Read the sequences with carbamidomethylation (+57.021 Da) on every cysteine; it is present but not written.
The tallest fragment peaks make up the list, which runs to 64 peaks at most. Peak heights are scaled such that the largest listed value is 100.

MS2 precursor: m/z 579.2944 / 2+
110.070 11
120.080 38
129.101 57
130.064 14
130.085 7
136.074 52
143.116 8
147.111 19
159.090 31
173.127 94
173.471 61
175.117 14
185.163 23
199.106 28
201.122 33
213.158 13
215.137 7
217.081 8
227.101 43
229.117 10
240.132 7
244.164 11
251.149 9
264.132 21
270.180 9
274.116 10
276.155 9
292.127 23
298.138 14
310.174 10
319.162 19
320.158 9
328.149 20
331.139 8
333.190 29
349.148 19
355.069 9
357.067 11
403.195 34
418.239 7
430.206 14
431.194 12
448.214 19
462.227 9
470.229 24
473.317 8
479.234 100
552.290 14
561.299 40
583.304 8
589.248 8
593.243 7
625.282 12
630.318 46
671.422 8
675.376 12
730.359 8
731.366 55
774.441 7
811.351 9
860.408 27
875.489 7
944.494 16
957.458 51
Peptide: SLPETPAEWK (secure, 99%)
Modifications: none
Error: -1.9 ppm
Bond coverage: 7 of 9
Observed mass: 1156.574 Da
Order not fixed by the main ion series: S1-L2, P6-A7
Labelled peaks: 147.111 -> y1+, 333.190 -> y2+, 462.227 -> y3+, 630.318 -> y5+, 731.366 -> y6+, 860.408 -> y7+, 957.458 -> y8+, 479.234 -> y8++, 201.122 -> b2+, 129.101 -> y1-H2O+, 130.085 -> y1-NH3+, 470.229 -> y8-H2O++, 173.127 -> a2+, 270.180 -> a3+, 298.138 -> int PAE, 328.149 -> int PET, 625.282 -> int PETPAE, 159.090 -> immonium W

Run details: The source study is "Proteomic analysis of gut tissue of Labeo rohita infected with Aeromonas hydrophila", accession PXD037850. The sample is from Labeo rohita. Conditions of this sample: material: intestine tissue; treatment: vehicle (PBS injection); time: 48 hours post infection. For digestion, trypsin was used. Fragment spectra were generated by HCD and measured on Orbitrap Fusion.